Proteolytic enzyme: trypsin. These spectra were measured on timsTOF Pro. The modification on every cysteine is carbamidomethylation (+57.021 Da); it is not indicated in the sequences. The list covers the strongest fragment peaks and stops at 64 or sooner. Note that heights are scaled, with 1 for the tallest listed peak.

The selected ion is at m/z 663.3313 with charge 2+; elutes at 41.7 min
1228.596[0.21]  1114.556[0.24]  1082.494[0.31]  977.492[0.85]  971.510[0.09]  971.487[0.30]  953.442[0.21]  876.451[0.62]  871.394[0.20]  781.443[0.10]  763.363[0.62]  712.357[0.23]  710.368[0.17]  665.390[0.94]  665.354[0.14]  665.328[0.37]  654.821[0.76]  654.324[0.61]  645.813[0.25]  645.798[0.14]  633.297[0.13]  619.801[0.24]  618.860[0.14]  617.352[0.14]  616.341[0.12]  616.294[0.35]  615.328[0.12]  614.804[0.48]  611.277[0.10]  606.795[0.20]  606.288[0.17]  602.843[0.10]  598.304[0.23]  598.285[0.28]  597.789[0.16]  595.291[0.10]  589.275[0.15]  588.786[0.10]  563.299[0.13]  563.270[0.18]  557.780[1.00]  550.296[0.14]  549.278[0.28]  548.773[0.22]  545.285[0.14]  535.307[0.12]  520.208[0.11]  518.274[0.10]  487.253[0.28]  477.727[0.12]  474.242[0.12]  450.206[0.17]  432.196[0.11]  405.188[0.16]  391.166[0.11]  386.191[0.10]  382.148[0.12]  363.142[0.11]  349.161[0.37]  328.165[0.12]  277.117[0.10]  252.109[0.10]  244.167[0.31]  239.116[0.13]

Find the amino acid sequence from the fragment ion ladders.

Precursor at m/z 663.3313 and 2+, hence neutral mass 1324.648 Da.

y series, read from the C-terminus, beginning at water plus a proton (19.018):
y2 244.167: +225.149 = a gap (could be K + P, in either order)
y4 487.253: +243.086 = a gap (could be D + Q, or E + N, or G + W, in either order)
y5 616.294: +129.041 = E
y6 763.363: +147.069 = F
y7 876.451: +113.088 = L/I
y8 977.492: +101.041 = T
y9 1114.556: +137.064 = H
y10 1228.596: +114.040 = N
From the end of the y ladder to the whole peptide (MH+): 97.06 = P

b ions in order from the N-terminus, measured from a proton (1.007):
b(n) 349.161: +348.154 = an unassigned stretch
b(n) 450.206: +101.045 = T
b(n) 563.299: +113.093 = L/I
b(n) 710.368: +147.069 = F
b(n) 953.442: +243.074 = a gap (could be D + Q, or E + N, in either order)
b(n) 1082.494: +129.052 = E
Taking water and the last b ion from MH+ leaves 225.15 = a gap (could be K + P, in either order)

Joining the ladders at b 953.442 and y 487.253: 114.03 = N

Sequence with mass gaps: PNHTLFENE[225.149]. Any L could be I.

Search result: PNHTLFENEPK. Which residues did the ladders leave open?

PK accounts for the 225.149 gap (calc. 225.148).
Whole peptide: calculated 1324.641 Da, measured 1324.648.

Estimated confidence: 0.99
Ions assigned:
557.780 y9²⁺
977.492 y8
654.821 parent-NH3²⁺
763.363 y6
876.451 y7
654.324 parent-H2O²⁺
614.804 y10²⁺
349.161 b3
616.294 y5
1082.494 b9
244.167 y2
487.253 y4
549.278 y9-NH3²⁺
598.285 y5-H2O
1114.556 y9
548.773 y9-H2O²⁺
953.442 b8
1228.596 y10
606.795 y10-NH3²⁺ isotope
606.288 y10-NH3²⁺
710.368 b6
450.206 b4
545.285 b5-H2O
239.116 int(HT)
563.299 b5
520.208 int(FENE)
432.196 b4-H2O
252.109 int(NH)
277.117 int(FE)